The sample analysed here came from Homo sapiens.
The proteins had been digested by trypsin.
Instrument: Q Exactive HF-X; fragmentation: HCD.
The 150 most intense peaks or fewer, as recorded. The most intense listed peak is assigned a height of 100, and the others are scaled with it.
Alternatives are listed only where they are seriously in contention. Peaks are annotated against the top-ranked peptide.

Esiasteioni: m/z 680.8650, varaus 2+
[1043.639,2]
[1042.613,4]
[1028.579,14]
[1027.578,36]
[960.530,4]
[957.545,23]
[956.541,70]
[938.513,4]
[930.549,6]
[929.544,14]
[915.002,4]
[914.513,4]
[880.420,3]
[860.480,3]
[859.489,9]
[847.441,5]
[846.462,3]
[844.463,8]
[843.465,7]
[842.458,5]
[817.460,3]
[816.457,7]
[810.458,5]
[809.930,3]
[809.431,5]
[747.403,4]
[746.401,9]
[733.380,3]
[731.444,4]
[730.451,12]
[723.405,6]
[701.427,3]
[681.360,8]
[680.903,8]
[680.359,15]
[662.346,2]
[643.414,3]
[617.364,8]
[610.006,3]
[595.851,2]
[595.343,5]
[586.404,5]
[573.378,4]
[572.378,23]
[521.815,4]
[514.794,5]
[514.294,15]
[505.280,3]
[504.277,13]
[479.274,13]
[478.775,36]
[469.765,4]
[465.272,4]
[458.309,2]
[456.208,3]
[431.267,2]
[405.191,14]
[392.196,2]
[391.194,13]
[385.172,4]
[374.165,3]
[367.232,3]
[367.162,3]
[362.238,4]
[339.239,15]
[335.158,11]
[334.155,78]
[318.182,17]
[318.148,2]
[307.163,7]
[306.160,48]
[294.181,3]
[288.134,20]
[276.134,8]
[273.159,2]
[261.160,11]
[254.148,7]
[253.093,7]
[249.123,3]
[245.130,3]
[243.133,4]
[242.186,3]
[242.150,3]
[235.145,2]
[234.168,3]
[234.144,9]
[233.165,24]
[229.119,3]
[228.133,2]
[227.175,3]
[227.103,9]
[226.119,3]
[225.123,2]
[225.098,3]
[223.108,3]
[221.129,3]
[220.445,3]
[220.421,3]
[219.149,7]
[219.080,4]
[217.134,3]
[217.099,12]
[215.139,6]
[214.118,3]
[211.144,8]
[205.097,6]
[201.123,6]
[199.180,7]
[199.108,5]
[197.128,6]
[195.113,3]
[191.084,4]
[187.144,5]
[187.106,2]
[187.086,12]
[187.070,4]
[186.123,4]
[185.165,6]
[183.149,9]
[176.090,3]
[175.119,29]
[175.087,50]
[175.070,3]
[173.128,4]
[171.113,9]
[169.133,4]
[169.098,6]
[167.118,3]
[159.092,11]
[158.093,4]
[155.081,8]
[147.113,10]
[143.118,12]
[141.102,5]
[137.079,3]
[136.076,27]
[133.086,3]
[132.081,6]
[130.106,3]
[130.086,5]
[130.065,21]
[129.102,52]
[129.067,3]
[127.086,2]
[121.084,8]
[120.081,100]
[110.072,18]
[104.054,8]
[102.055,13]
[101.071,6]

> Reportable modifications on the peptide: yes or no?
The answer is no.

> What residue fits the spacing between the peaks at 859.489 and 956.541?
A gap of 97.052 fits proline (P), residue mass 97.053.

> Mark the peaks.
mz,ion
102.055,imm(E)
120.081,imm(F)
121.084,imm(F)+i
129.102,y1-H2O
130.086,y1-NH3
130.106,y1-H2O+i
141.102,int AP-CO
147.113,y1
159.092,imm(W)
169.098,int AP
183.149,int PL-CO
199.108,int PE-CO
211.144,int PL
227.103,int PE
234.144,y2
235.145,y2+i
242.186,int LK
306.160,a2
307.163,a2+i
334.155,b2
335.158,b2+i
339.239,int PLK
362.238,y3
385.172,int APES
405.191,b3
469.765,y9-H2O^2
478.775,y9^2
479.274,y9^2+i
514.294,y10^2
514.794,y10^2+i
572.378,y5
573.378,y5+i
643.414,y6
730.451,y7
842.458,y8-NH3
859.489,y8
956.541,y9
957.545,y9+i
1027.578,y10
1028.579,y10+i

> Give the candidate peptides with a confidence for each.
FWAPESAPLKSK
Confidence: 0.99

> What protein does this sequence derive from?
Cofilin-1 (CFL1, P23528), residues 103 to 114 (shared; other genes: 1).

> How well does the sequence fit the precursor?
Since the calculated m/z is 680.8666, the error works out to -2.4 ppm.